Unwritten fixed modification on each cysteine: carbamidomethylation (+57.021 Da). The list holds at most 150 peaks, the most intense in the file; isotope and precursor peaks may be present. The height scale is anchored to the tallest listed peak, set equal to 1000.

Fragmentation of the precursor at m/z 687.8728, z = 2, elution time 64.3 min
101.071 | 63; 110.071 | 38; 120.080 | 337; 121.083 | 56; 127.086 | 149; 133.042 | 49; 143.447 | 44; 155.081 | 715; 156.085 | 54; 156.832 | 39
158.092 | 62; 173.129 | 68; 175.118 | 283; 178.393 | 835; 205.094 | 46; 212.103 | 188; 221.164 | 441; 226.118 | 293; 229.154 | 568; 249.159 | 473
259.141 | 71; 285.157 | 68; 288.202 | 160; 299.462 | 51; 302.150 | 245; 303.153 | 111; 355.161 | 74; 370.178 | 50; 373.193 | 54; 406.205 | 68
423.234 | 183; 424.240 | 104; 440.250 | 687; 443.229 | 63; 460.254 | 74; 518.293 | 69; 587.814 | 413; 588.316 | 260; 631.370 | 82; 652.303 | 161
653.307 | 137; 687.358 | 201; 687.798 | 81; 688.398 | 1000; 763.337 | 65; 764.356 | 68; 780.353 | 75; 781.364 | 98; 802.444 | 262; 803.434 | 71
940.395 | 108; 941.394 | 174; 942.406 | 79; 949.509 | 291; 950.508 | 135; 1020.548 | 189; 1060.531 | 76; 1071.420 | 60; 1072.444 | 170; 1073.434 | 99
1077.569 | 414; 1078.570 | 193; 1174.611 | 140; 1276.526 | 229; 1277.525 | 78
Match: ISPGAFNGLTELR, almost certain
PTMs: none
Formula: C61H99N17O19
Cleavages seen: 9 of 12
From protein: Leucine-rich repeat-containing protein 15 (LRRC15, Q8TF66)
Protein positions: 332-344
Neutral mass: 1373.731 Da
Peptide ends: one end was not made by the enzyme
Residues whose order the peaks leave open: I1-S2, N7-G8, T10-E11
Labelled peaks: F immonium at 120.080 | F immonium iso1 at 121.083 | y1-NH3+ at 158.092 | a2+ at 173.129 | y1+ at 175.118 | internal-PGA at 226.118 | internal-NGL at 285.157 | y2+ at 288.202 | y4+ at 518.293 | y11++ at 587.814 | y11++ iso1 at 588.316 | y5+ at 631.370 | y7+ at 802.444 | y8+ at 949.509 | y8+ iso1 at 950.508 | y9+ at 1020.548 | y10-NH3+ at 1060.531 | y10+ at 1077.569 | y10+ iso1 at 1078.570 | y11+ at 1174.611

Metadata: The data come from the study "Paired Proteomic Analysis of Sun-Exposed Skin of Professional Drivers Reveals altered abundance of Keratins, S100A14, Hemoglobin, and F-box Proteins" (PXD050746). Source organism: Homo sapiens. Recorded for this sample: material: facial skin (microdermabrasion sample). The protease used was trypsin. Instrument and fragmentation method: Orbitrap Fusion Lumos, HCD.